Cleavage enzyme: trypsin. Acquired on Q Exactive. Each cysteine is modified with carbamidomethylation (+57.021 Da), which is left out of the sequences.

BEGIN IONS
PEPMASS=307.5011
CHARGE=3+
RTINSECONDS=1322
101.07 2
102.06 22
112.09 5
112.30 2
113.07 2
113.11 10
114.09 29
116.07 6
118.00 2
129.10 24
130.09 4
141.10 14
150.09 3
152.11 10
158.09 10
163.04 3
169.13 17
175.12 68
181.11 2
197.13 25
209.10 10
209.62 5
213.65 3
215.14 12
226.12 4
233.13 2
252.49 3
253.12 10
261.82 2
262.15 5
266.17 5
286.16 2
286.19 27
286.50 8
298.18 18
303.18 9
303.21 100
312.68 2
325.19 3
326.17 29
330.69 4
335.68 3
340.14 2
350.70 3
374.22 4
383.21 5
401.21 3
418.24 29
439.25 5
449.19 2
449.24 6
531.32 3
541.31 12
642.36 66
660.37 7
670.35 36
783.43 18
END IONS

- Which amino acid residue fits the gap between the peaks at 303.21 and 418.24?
  The observed gap, 115.03, agrees with the residue mass of aspartate (D), 115.03.

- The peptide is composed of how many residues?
  It contains 7 residues.

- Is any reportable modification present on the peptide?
  Yes (oxidation on M1).

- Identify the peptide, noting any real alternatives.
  {"M[Oxidation]IELDKR": "very strong, 99%"}

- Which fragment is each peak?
  E immonium (102.06) | R-NH3 immonium (112.09) | y2++ (152.11) | y1-NH3 (158.09) | y1 (175.12) | b2-CH4SO (197.13) | y3++ (209.62) | a2 (233.13) | y4++ (266.17) | y2-NH3 (286.19) | y2 (303.21) | b3-CH4SO (326.17) | y5++ (330.69) | y3-NH3 (401.21) | y3 (418.24) | b4-CH4SO (439.25) | y4 (531.32) | y5-H2O (642.36) | y5 (660.37)

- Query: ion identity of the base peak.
  That's y2 at m/z 303.21, in other words the last 2 residues (KR), charge 1+.

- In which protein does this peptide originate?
  Small ribosomal subunit protein bS6 (rpsF, S5ZMW9, Treponema pedis), residues 64 to 70.